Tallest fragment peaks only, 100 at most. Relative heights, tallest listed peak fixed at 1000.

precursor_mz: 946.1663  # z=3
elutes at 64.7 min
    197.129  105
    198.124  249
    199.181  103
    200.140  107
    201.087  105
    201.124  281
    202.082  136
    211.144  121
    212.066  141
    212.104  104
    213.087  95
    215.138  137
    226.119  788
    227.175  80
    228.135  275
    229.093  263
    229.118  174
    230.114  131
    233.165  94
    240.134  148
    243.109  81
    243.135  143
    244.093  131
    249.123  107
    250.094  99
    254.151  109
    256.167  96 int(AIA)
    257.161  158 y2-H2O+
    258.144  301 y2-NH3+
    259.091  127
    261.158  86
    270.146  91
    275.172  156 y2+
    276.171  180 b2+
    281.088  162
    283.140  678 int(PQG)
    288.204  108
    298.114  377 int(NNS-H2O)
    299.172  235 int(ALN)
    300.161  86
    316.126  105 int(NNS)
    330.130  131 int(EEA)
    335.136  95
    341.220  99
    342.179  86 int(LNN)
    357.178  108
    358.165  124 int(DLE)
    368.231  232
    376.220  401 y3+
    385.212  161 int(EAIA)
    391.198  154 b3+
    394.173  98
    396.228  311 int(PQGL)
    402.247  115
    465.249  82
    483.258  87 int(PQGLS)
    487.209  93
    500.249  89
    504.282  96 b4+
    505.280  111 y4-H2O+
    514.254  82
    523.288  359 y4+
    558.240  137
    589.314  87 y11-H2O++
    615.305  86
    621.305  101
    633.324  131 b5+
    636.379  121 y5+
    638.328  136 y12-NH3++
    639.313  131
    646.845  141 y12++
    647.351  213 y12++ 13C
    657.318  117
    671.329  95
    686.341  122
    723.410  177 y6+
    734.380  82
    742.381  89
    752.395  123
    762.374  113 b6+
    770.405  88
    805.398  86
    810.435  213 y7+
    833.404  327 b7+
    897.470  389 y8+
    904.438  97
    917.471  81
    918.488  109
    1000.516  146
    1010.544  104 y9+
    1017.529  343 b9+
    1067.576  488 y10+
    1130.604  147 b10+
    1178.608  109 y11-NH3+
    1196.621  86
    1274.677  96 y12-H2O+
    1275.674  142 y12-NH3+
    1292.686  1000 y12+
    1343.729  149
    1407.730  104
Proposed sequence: FKDLEEAIALNNSVPQGLSSSIFTQK
ID confidence: 99%
Other possibilities: nothing close
Molecular formula: C126H202N32O42; Cleavages seen: 18 of 25; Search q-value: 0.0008; Precursor neutral mass: 2835.477 Da

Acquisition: Digestion protease: trypsin. Spectra were acquired by HCD fragmentation.